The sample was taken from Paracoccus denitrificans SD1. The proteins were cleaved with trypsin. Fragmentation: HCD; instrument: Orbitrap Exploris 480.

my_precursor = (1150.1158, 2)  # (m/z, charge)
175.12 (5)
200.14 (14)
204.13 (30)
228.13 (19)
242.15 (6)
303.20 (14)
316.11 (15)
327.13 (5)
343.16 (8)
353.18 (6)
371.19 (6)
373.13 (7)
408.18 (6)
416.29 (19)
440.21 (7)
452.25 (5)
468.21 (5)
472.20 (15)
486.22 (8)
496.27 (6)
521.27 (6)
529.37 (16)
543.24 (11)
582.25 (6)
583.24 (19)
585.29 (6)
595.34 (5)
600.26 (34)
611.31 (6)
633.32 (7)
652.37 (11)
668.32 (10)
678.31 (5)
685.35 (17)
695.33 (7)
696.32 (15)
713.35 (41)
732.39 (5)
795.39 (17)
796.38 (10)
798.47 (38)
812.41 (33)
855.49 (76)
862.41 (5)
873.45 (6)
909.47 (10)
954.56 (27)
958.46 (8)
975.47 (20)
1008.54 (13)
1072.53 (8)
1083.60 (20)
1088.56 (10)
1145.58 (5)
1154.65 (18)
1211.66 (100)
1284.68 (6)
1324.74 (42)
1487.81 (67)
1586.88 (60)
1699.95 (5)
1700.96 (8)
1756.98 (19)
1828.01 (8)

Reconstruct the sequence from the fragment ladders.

Precursor record: m/z 1150.1158 | charge 2+ | neutral mass 2298.217 Da.

y series read C-terminus first; origin at water plus a proton (19.018):
y2 204.13: +185.11 = a gap consistent with G + K
y3 303.20: +99.07 = V
y4 416.29: +113.09 = L/I
y5 529.37: +113.08 = L/I
y? 798.47: +269.10 = an open gap
y? 855.49: +57.02 = G
y? 954.56: +99.07 = V
y? 1083.60: +129.04 = E
y? 1154.65: +71.05 = A
y? 1211.66: +57.01 = G
y? 1324.74: +113.08 = L/I
y? 1487.81: +163.07 = Y
y? 1586.88: +99.07 = V
y? 1699.95: +113.07 = L/I
y? 1756.98: +57.03 = G
y? 1828.01: +71.03 = A
Last y ion to whole peptide (MH+): 471.21 = an open gap

b ions read from the N-terminal end; the starting point is a proton (1.007):
b2 228.13: +227.12 = a gap consistent with A + R, or L/I + N, or Q + V
b3 343.16: +115.03 = D
b4 472.20: +129.04 = E
b5 543.24: +71.04 = A
b6 600.26: +57.02 = G
b7 713.35: +113.09 = L/I
b8 812.41: +99.06 = V
b9 975.47: +163.06 = Y
b10 1088.56: +113.09 = L/I
b11 1145.58: +57.02 = G

These steps get as far as [227.12 Da]DEAGLVYLGAEVG[269.10 Da]LLV[185.11 Da], leaving the gaps open. Read L as L or I.

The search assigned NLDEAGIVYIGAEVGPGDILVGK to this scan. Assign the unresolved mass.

NL weighs 227.127, for the gap of 227.12.
PGD weighs 269.101, for the gap of 269.10.
GK weighs 185.116, for the gap of 185.11.
Whole peptide: calculated 2298.211 Da, measured 2298.217.

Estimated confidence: confident
Marked peaks: a2 = 200.14, y2 = 204.13, b2 = 228.13, internal-AGI = 242.15, y3 = 303.20, internal-DEA = 316.11, internal-GPGD = 327.13, b3 = 343.16, internal-EAGI = 371.19, internal-DEAG = 373.13, y4 = 416.29, b4 = 472.20, internal-PGDIL = 496.27, y5 = 529.37, b5 = 543.24, b6-H2O = 582.25, b6-NH3 = 583.24, internal-PGDILV = 595.34, b6 = 600.26, a7 = 685.35, b7-H2O = 695.33, b7-NH3 = 696.32, b7 = 713.35, b8-NH3 = 795.39, y8 = 798.47, b8 = 812.41, y9 = 855.49, y10 = 954.56, b9-NH3 = 958.46, b9 = 975.47, y11 = 1083.60, b10 = 1088.56, b11 = 1145.58, y12 = 1154.65, y13 = 1211.66, y14 = 1324.74, y15 = 1487.81, y16 = 1586.88, y17 = 1699.95, y17 isotope = 1700.96, y18 = 1756.98, y19 = 1828.01